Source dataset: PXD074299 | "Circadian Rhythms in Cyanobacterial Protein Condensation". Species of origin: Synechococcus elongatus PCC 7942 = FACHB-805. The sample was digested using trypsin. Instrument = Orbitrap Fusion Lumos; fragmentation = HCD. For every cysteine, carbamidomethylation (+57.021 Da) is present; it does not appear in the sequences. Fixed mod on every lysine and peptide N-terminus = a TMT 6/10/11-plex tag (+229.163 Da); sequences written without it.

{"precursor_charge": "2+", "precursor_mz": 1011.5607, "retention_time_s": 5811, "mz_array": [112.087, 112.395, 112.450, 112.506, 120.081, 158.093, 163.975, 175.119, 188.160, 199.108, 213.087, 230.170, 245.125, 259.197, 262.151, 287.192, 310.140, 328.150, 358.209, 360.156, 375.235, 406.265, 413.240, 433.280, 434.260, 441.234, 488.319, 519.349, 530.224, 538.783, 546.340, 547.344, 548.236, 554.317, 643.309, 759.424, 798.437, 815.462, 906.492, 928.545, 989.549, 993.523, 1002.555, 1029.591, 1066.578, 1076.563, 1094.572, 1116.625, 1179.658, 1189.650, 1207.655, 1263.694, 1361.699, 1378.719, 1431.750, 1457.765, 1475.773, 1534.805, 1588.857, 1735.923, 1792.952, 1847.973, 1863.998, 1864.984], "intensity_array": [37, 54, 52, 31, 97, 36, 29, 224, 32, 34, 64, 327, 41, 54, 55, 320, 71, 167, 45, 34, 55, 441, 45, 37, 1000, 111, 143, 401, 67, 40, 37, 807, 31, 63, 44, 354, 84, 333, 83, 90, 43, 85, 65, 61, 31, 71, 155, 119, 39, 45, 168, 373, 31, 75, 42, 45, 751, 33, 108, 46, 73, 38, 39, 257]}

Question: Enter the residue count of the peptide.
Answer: The peptide has 16 residues.

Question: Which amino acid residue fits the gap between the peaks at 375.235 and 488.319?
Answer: Gap 113.084: leucine or isoleucine (L/I), residue mass 113.084.

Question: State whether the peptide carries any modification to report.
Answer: None.

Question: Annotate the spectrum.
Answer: y1 (175.119); y2 (262.151); y3 (375.235); y4 (488.319); y7 (815.462); y8 (928.545); y9 (1029.591); y10 (1116.625); y11 (1263.694); y12 (1378.719); y13 (1475.773); y14 (1588.857); y15 (1735.923); b1 (287.192); b2 (434.260); b3 (547.344); b5 (759.424); b6 (906.492); b7 (993.523); b8 (1094.572); b9 (1207.655); b12 (1534.805); y1-NH3 (158.093); y2-NH3 (245.125); y3-NH3 (358.209); y7-NH3 (798.437); y12-NH3 (1361.699); y13-H2O (1457.765); b8-H2O (1076.563); b9-H2O (1189.650); a1 (259.197); a2 (406.265); a3 (519.349); a8 (1066.578); a9 (1179.658); parent-H2O²⁺ (1002.555); internal PT (199.108); internal PD (213.087); internal PTE-H2O (310.140); internal PTE (328.150); internal PDF (360.156); internal TIPT (413.240); internal IPTE (441.234); internal PDFST (548.236); internal PTEIL (554.317); imm. R-NH3 (112.087); imm. F (120.081); whole tag (230.170)

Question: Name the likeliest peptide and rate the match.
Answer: {"GFLPDFSTIPTEILSR": 0.99}